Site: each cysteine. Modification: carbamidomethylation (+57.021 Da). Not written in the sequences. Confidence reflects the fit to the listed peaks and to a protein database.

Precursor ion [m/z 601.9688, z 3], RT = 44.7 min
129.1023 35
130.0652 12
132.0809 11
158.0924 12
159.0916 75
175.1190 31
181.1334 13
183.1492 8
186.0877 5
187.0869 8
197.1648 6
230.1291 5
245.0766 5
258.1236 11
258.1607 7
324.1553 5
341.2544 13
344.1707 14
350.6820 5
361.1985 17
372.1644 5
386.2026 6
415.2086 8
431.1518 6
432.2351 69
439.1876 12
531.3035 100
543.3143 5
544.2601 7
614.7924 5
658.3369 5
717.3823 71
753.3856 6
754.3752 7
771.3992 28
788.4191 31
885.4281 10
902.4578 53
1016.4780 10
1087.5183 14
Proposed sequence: KIVSDGNGMNAWVAWR - secure
Formula: C80H122N24O22S; Calculated monoisotopic mass: 1802.8886 Da; Mass error: -2.2 ppm; Explained intensity: 74%; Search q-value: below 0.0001; Organism: Gallus gallus; Order taken from the database: K1-V3, S4-D5, G6-G8, M9-N10
Peak identities:
129.1023 35 unassigned
130.0652 12 unassigned
132.0809 11 unassigned
158.0924 12 y1-NH3
159.0916 75 immonium W
175.1190 31 y1
181.1334 13 unassigned
183.1492 8 unassigned
186.0877 5 NA internal
187.0869 8 unassigned
197.1648 6 unassigned
230.1291 5 AW-CO internal
245.0766 5 unassigned
258.1236 11 AW internal
258.1607 7 unassigned
324.1553 5 unassigned
341.2544 13 b3
344.1707 14 y2-NH3
350.6820 5 y5-NH3²⁺
361.1985 17 y2
372.1644 5 NAW internal
386.2026 6 b8²⁺
415.2086 8 y3-NH3
431.1518 6 unassigned
432.2351 69 y3
439.1876 12 unassigned
531.3035 100 y4
543.3143 5 b5
544.2601 7 b11²⁺
614.7924 5 unassigned
658.3369 5 unassigned
717.3823 71 y5
753.3856 6 b8-H2O
754.3752 7 b8-NH3
771.3992 28 b8
788.4191 31 y6
885.4281 10 unassigned
902.4578 53 unassigned
1016.4780 10 b10
1087.5183 14 b11

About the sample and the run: Sampled organism(s): Caulobacter vibrioides. Sample conditions: strain: NA1000 derivative; material: cells; extract: anti-FLAG co-immunoprecipitation after formaldehyde crosslinking. Cleaved with trypsin. How were the spectra acquired? On Q Exactive Plus, using HCD.